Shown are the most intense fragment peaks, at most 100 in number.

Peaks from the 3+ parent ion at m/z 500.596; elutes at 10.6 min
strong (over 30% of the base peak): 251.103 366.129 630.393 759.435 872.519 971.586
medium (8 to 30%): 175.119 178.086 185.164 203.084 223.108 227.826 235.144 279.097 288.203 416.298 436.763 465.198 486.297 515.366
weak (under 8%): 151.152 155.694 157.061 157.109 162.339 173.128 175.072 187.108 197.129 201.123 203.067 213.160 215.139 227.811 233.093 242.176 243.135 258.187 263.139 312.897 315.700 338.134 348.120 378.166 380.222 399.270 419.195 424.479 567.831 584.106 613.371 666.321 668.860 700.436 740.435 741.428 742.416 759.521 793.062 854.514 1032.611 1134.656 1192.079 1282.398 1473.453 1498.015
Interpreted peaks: y1 175.119, y2 288.203, y3 416.298, y4 515.366, y4(2+) 258.187, y5 630.393, y5(2+) 315.700, y6 759.435, y6(2+) 380.222, y7 872.519, y7(2+) 436.763, y8 971.586, y8(2+) 486.297, y9 1134.656, y9(2+) 567.831, y11(2+) 668.860, b2 251.103, b3 366.129, y1-H2O 157.109, y3-NH3 399.270, y5-NH3 613.371, y6-H2O 741.428, y6-NH3 742.416, y7-H2O 854.514, b2-H2O 233.093, b3-H2O 348.120, a2 223.108, a3 338.134, int(SD-CO) 175.072, int(VL-CO) 185.164, int(SD) 203.067, int(VL) 213.160, int(LE-CO) 215.139, int(YV-CO) 235.144, int(LE) 243.135, int(YV) 263.139, int(DY) 279.097, int(DYV) 378.166, int(SDYV) 465.198
Best hit: YSDYVLEDVKIR, near certain
Modified residues: none; Calculated monoisotopic mass: 1498.7668 Da; Explained intensity: 85%; Precursor neutral mass: 1498.766 Da

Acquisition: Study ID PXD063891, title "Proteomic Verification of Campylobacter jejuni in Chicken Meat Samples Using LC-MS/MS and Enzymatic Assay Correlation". The sample: material: bacterial colonies isolated from retail chicken meat; medium: selective agar, microaerobic, 37 °C; extract: whole-cell lysate, in-gel trypsin digest. Proteolysis: trypsin. Instrument of acquisition: Orbitrap Exploris 240.